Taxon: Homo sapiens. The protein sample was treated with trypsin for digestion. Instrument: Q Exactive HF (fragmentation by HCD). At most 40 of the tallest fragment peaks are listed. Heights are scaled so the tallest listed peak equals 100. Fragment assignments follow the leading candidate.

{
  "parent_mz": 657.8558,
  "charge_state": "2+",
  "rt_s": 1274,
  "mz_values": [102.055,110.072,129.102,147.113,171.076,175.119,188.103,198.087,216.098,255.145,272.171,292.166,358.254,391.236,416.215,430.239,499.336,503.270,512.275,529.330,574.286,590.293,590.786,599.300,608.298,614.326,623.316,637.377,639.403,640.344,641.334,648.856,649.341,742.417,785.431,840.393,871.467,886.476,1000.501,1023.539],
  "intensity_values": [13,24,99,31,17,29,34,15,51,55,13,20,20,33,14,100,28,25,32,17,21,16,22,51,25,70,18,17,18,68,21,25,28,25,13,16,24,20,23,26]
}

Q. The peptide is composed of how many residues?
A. 10 residues long.

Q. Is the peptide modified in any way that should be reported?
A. Nope.

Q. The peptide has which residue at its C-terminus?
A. Lysine, symbol K.

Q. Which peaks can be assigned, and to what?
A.
102.055,immonium E
110.072,immonium H
129.102,y1-18
147.113,y1
292.166,b2
391.236,y3
503.270,y8-18^2+
512.275,y8^2+
649.341,precursor-17^2+
785.431,y6
886.476,y7
1023.539,y8

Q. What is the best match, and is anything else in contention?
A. YKHTHEKPFK
Match probability: 99%

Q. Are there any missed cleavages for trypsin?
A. Missed cleavages: 1; C-terminal to K2.

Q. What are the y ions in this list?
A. y1, y3, y6, y7 and y8.